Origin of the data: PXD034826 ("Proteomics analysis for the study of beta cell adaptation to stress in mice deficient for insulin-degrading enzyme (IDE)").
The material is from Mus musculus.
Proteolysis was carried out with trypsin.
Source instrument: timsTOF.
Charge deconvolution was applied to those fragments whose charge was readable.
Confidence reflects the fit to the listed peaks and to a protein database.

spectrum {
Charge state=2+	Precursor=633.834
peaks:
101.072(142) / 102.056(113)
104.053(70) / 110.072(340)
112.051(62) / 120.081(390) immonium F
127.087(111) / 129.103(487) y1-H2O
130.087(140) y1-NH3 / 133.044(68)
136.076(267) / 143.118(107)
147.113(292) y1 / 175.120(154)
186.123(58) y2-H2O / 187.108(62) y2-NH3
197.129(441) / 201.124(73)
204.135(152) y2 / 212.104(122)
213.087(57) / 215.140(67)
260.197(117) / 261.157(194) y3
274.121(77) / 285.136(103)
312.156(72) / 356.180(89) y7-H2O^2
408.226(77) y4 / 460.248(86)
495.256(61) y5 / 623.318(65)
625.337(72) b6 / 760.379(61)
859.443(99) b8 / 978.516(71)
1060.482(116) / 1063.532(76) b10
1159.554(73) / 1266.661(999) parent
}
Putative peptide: (cam)-RPVGASFSFGGK (prob. 65%)